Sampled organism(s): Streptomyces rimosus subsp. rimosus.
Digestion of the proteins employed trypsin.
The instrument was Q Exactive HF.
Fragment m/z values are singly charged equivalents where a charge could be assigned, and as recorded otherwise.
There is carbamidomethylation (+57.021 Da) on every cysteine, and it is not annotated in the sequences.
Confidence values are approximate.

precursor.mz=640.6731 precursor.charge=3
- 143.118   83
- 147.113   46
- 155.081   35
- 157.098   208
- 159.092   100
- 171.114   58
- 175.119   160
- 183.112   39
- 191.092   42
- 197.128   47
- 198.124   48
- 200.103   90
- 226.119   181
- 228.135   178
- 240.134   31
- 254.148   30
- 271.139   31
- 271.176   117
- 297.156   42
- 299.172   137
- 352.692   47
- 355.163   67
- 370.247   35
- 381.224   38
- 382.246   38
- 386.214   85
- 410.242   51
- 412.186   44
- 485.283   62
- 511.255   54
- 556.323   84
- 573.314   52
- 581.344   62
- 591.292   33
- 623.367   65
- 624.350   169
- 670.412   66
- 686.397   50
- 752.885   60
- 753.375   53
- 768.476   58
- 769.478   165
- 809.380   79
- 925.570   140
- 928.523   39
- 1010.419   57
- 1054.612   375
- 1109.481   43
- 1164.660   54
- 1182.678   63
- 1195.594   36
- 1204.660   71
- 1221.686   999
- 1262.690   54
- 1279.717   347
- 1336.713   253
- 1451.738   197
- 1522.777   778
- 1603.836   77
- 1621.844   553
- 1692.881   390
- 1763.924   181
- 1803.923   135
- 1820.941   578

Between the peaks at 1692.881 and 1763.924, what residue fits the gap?
Gap of 71.043 observed, consistent with residue mass 71.037 for alanine (A).

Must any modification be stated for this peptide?
No reportable modification.

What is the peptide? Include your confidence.
1. VGAAVADDHREILGINNR (0.99)

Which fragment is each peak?
  175.119 y1
  573.314 y5
  686.397 y6
  928.523 y8
  1221.686 y10
  1336.713 y11
  1451.738 y12
  1522.777 y13
  1621.844 y14
  1692.881 y15
  1763.924 y16
  1820.941 y17
  157.098 b2
  228.135 b3
  299.172 b4
  1204.660 y10-NH3
  752.885 y13-H2O++
  753.375 y13-NH3++
  1603.836 y14-H2O
  1803.923 y17-NH3
  271.176 a4
  143.118 AV-CO internal
  171.114 AV internal
  200.103 GAA internal